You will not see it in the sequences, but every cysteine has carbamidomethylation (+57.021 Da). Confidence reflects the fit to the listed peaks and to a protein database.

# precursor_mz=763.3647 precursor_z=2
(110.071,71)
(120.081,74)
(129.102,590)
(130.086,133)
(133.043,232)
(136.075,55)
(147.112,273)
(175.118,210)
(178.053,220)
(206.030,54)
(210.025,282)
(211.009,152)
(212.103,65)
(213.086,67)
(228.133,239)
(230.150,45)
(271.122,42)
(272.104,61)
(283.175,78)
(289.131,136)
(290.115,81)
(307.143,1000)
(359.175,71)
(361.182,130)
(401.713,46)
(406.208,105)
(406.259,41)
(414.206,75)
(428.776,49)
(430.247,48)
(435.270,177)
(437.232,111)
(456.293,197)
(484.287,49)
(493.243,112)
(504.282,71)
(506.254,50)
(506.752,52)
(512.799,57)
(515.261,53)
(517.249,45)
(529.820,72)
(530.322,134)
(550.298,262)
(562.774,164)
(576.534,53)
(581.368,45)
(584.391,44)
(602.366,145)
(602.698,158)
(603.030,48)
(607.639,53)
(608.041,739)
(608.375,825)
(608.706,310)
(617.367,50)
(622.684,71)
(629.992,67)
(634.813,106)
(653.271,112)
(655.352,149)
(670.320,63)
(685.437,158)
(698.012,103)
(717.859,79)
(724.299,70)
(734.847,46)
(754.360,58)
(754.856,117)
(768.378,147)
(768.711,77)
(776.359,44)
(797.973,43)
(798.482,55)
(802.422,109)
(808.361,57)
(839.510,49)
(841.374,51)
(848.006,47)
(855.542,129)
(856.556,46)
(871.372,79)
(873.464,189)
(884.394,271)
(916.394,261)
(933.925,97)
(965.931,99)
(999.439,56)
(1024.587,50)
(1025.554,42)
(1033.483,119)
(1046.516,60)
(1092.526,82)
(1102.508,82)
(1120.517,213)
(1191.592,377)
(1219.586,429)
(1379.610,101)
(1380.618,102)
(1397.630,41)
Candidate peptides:
  AADRIQFACSVCK (prob. 0.99)
Intensity explained: 41%
Neutral mass: 1524.715 Da
Residues the ladder does not order: A1-D3
Annotation:
147.112 y1
307.143 y2
406.208 y3
493.243 y4
653.271 y5
724.299 y6
871.372 y7
999.439 y8
634.813 y10++
414.206 b4
655.352 b6
802.422 b7
401.713 b7++
873.464 b8
437.232 b8++
1033.483 b9
517.249 b9++
1120.517 b10
1219.586 b11
1379.610 b12
129.102 y1-H2O
130.086 y1-NH3
289.131 y2-H2O
290.115 y2-NH3
1102.508 b10-H2O
1092.526 a10
1191.592 a11
754.360 prec-H2O++
754.856 prec-NH3++
120.081 imm F
133.043 imm C(cam)
1380.618 b12 iso1

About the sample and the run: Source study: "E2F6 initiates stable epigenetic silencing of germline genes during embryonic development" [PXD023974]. The sample was taken from Mus musculus. Sample conditions: strain: E14TG2a embryonic stem cells; material: nuclear extract; genotype: 3xHA-E2F6 expressing; treatment: anti-HA immunoprecipitation. The experiment used Q Exactive Plus as its mass spectrometer.